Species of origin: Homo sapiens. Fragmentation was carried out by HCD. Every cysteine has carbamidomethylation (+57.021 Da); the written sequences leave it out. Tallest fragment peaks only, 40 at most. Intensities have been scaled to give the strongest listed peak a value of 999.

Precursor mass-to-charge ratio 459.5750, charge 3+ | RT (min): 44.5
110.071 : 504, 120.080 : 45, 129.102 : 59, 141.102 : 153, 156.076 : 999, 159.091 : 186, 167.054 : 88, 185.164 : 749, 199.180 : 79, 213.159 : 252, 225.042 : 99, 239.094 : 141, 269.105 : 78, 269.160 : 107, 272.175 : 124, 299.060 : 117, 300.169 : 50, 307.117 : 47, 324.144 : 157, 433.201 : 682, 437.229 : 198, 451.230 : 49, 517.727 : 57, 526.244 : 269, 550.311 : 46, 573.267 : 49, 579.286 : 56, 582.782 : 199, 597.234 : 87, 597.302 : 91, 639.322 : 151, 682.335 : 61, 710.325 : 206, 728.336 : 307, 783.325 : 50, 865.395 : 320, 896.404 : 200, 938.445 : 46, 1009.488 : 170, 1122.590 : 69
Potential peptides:
* VLLWHMEQAIH (prob. 0.99)
PTMs: none
Formula: C64H97N17O15S
Calculated monoisotopic mass: 1375.7071 Da
Error: -2.8 ppm
Protein's organism: Homo sapiens
Neutral mass: 1375.703 Da
Order not fixed by the main ion series: E7-A9
Explained peaks:
110.071 : 504 Imm-H, 120.080 : 45 none, 129.102 : 59 none, 141.102 : 153 none, 156.076 : 999 y1, 159.091 : 186 Imm-W, 167.054 : 88 none, 185.164 : 749 a2, 199.180 : 79 none, 213.159 : 252 b2, 225.042 : 99 none, 239.094 : 141 none, 269.105 : 78 HM internal, 269.160 : 107 y2, 272.175 : 124 LW-CO internal, 299.060 : 117 none, 300.169 : 50 LW internal, 307.117 : 47 none, 324.144 : 157 WH internal, 433.201 : 682 y7 2+, 437.229 : 198 LWH internal, 451.230 : 49 y4-NH3, 517.727 : 57 y8-NH3 2+, 526.244 : 269 y8 2+, 550.311 : 46 LLWH internal, 573.267 : 49 none, 579.286 : 56 y5-H2O, 582.782 : 199 y9 2+, 597.234 : 87 none, 597.302 : 91 y5, 639.322 : 151 y10 2+, 682.335 : 61 none, 710.325 : 206 y6-H2O, 728.336 : 307 y6, 783.325 : 50 none, 865.395 : 320 y7, 896.404 : 200 none, 938.445 : 46 none, 1009.488 : 170 none, 1122.590 : 69 none